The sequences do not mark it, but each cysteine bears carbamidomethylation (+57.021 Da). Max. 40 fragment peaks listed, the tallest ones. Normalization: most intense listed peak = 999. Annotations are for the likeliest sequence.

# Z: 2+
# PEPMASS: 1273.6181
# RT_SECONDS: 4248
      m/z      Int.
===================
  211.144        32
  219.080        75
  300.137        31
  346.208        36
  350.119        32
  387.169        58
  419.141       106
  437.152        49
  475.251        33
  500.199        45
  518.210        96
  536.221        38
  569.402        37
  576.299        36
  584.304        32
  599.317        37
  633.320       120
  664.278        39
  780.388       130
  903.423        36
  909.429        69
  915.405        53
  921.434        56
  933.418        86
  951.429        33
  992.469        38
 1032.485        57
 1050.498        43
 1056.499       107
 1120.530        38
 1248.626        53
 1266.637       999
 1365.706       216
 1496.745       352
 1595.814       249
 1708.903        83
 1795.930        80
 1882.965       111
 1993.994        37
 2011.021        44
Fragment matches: {"int. PI": 211.144, "b(2)": 219.080, "y(3)": 346.208, "b(3)": 350.119, "b(4)-H2O": 419.141, "b(4)": 437.152, "y(4)": 475.251, "b(5)-H2O": 518.210, "b(5)": 536.221, "y(5)": 576.299, "y(6)": 633.320, "b(6)": 664.278, "y(7)": 780.388, "y(8)": 909.429, "b(9)-H2O": 933.418, "b(9)": 951.429, "b(10)-H2O": 1032.485, "b(10)": 1050.498, "y(9)": 1056.499, "y(11)-H2O": 1248.626, "y(11)": 1266.637, "y(12)": 1365.706, "y(13)": 1496.745, "y(14)": 1595.814, "y(15)": 1708.903, "y(16)": 1795.930, "y(17)": 1882.965, "y(18)-NH3": 1993.994, "y(18)": 2011.021}
Possible identities:
- SMMSVQSSLVMVPIFEFGTEAQK, probability 0.99
Precursor error: -2.0 ppm
Matched intensity: 88%
Bond coverage: 18 of 22
Protein match: glutaryl-CoA dehydrogenase (ETF) (gcdH, Q0K7X5)
Protein positions: 99-121
Taxon: Cupriavidus necator
Observed mass: 2545.222 Da
Order not fixed by the main ion series: S1-M2, P13-I14, A21-K23

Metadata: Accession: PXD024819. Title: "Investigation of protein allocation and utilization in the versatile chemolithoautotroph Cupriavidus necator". Organism(s): Cupriavidus necator H16. Sample details: strain: H16 (DSM 428); genome: GCA_000009285.2; material: whole cells; setting: chemostat steady state; medium: minimal medium, ammonium limitation (fructose carbon source); dilution rate: 0.20 per hour. Peptides were generated by digestion with trypsin. Mass spectrometer Q Exactive HF, fragmentation HCD.